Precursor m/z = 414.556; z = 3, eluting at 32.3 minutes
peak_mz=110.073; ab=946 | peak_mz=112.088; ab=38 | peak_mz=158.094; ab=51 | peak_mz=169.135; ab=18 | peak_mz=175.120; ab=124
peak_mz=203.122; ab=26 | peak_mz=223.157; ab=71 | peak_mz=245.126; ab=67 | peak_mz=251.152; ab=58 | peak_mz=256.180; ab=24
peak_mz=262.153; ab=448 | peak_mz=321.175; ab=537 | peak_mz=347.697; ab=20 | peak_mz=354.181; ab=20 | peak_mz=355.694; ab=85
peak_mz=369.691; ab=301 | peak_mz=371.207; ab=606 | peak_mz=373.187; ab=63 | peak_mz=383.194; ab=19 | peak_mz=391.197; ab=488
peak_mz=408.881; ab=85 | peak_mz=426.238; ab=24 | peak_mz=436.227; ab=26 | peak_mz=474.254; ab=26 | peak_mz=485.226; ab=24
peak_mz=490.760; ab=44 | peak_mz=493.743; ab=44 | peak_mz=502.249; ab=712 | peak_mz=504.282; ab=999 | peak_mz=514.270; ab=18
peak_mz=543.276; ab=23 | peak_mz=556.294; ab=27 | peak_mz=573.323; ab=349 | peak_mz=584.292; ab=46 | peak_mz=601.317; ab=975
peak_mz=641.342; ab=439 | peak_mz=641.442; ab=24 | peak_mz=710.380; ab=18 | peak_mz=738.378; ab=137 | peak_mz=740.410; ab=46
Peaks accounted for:
175.12: y1
262.15: y2
391.20: y3
504.28: y4
641.34: y5
321.18: y5^2
740.41: y6
436.23: y7^2
493.74: y8^2
543.28: y9^2
256.18: b2
371.21: b3
502.25: b4
601.32: b5
738.38: b6
369.69: b6^2
426.24: b7^2
490.76: b8^2
158.09: y1-17
245.13: y2-17
373.19: y3-18
354.18: b3-17
485.23: b4-17
584.29: b5-17
474.25: a4
573.32: a5
710.38: a6
408.88: p-17^3
223.16: internal-HI-28
251.15: internal-HI
110.07: imm. H
112.09: imm. R-17
Possible peptides: {"RVN[Deamidated]MVHIESR": "firm, 99%"}
Theoretical neutral mass: 1240.6346 Da | Matched intensity: 97% | Bonds covered: 9 of 9 | From protein: Tryptophan 5-hydroxylase 2 (TPH2, Q8IWU9) | Precursor neutral mass: 1240.646 Da | Residues whose order the peaks leave open: none

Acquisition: Derived from Homo sapiens. The proteins had been digested by trypsin. Dissociation method: HCD.